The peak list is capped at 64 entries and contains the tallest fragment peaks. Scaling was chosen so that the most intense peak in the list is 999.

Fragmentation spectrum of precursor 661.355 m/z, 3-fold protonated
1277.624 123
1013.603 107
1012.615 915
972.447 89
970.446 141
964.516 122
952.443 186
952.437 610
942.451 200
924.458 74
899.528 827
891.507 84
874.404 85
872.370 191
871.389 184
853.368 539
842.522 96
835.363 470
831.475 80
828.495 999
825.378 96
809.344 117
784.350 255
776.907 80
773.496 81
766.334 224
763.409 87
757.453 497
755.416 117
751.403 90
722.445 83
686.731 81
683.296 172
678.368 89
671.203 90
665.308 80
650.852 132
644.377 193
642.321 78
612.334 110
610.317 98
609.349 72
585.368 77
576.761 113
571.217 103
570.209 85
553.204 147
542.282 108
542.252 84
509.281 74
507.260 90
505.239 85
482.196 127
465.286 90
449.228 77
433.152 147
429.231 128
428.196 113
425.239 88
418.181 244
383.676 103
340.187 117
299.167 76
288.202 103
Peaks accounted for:
y2 288.202
b7-H2O(2+) 383.676
int(SDET) 433.152
b5 570.209
y5 644.377
b6 683.296
y6 757.453
b7-H2O 766.334
b7 784.350
y7 828.495
b8-H2O 853.368
b8 871.389
y8 899.528
a9 942.451
b9-H2O 952.437
b9 970.446
y9 1012.615
Proposed peptides:
  HSDETLTSVLAALNEIIR 99%
Mods: none
Theoretical neutral mass: 1981.0480 Da
Share of listed intensity explained: 54%
Neutral mass: 1981.043 Da
Stretches of unproven order: H1-T5, N14-I16, I17-R18

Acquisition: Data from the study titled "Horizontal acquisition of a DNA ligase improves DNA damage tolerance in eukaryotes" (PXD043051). Species of origin: Adineta vaga. The protease here was trypsin. Acquisition instrument: timsTOF Pro.